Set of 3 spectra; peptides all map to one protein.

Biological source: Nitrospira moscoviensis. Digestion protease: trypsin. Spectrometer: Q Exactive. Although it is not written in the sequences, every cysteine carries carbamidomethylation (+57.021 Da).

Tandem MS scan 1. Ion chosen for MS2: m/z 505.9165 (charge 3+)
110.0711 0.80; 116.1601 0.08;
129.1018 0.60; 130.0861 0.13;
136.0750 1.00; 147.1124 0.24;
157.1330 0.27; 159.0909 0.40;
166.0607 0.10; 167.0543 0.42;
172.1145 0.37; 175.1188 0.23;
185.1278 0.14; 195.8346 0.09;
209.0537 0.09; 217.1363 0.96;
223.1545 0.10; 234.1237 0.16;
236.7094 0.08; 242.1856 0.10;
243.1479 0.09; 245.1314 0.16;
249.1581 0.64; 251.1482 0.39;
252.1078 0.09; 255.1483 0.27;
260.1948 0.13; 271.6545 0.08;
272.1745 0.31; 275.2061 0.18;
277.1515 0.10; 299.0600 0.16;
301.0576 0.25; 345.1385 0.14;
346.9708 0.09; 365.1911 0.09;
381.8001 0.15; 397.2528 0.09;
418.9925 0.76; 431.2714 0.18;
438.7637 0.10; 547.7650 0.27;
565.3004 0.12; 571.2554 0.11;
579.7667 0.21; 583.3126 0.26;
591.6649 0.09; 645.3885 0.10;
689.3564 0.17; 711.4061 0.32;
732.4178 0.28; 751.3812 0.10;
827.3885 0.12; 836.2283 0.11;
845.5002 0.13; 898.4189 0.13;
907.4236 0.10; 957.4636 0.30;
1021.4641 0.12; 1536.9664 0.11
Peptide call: MLLHNAM[+15.9949]EEQKR, 99%
Fragment annotation: a2 at 217.1363, imm. H at 110.0711, y9-CH4SO++ at 547.7650, y1 at 175.1188, y9++ at 579.7667, y3 at 431.2714, y5 at 689.3564, b2 at 245.1314, y8 at 1021.4641, b7 at 827.3885, y9-NH3++ at 571.2554, y7 at 907.4236, int. LHN at 365.1911, y4-H2O++ at 271.6545

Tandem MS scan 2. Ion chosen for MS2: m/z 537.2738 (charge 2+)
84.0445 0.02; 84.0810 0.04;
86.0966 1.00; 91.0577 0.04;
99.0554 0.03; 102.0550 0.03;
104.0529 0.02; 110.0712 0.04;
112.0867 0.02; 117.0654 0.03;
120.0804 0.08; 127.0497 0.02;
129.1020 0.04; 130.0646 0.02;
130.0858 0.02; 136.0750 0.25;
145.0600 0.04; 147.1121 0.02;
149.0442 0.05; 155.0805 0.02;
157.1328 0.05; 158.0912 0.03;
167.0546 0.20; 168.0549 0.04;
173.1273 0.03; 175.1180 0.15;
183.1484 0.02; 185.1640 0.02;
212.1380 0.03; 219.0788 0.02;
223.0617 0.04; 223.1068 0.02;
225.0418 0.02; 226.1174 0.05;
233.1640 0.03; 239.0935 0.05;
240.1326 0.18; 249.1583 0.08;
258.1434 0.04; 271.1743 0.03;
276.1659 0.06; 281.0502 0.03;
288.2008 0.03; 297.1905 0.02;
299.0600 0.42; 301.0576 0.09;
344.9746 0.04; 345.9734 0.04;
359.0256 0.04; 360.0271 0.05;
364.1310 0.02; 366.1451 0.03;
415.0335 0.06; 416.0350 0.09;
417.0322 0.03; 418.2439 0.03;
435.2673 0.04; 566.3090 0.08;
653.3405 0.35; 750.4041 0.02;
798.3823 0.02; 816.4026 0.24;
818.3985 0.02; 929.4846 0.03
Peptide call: GSLYSMFIR, 99%
Fragment annotation: imm. L/I at 86.0966, y5 at 653.3405, imm. Y at 136.0750, y6 at 816.4026, b3-H2O at 240.1326, y1 at 175.1180, imm. F at 120.0804, y4 at 566.3090, y3 at 435.2673, b2 at 145.0600, b3 at 258.1434, y2-NH3 at 271.1743, a2 at 117.0654, y3-NH3 at 418.2439, y1-NH3 at 158.0912, int. SMF at 366.1451, y2 at 288.2008, y7 at 929.4846, imm. M at 104.0529, b2-H2O at 127.0497, int. SM at 219.0788, imm. R-NH3 at 112.0867

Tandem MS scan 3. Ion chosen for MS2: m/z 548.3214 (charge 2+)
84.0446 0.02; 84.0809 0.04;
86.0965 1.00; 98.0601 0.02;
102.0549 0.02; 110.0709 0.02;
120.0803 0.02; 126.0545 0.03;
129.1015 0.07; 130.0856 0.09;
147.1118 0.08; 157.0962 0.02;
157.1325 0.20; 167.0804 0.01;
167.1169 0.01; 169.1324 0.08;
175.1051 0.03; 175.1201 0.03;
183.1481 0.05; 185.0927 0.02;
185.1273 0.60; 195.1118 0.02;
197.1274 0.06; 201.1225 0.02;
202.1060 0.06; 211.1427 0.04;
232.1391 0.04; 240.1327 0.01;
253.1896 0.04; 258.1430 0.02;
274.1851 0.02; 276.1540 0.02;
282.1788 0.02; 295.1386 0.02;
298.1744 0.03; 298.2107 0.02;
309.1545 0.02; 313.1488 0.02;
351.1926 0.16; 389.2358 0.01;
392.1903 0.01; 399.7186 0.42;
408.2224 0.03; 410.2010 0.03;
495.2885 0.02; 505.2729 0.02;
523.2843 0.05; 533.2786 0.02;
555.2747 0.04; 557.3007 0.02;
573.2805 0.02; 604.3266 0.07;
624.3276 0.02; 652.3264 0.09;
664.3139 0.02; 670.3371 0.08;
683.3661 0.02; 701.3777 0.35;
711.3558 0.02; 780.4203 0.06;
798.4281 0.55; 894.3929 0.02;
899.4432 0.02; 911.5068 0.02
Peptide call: IAIPPGGTLEK, 99%
Fragment annotation: imm. L/I at 86.0965, b2 at 185.1273, y8 at 798.4281, y8++ at 399.7186, y7 at 701.3777, a2 at 157.1325, y7++ at 351.1926, y1-NH3 at 130.0856, y1 at 147.1118, y1-H2O at 129.1015, y6 at 604.3266, y8-H2O at 780.4203, int. IP-CO at 183.1481, int. PPGGTL at 523.2843, int. PGGTLE at 555.2747, imm. K-NH3 at 84.0809, int. IP at 211.1427, int. PPGGT at 410.2010, b3 at 298.2107, y7-H2O at 683.3661, y9 at 911.5068, y2 at 276.1540, imm. E at 102.0549, int. PGGT at 313.1488, y2-H2O at 258.1430, imm. E-H2O at 84.0446, int. PP at 195.1118, int. AIP at 282.1788, int. PPGG at 309.1545, y3 at 389.2358, b2-H2O at 167.1169

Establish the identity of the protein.
Uncharacterized protein (NITMOv2_4613, A0A0K2GJ68).

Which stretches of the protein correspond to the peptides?
IAIPPGGTLEK (33-43), GSLYSMFIR (44-52), MLLHNAMEEQKR (53-64).

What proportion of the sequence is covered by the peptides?
Sequence coverage: 32/76 residues, 42%.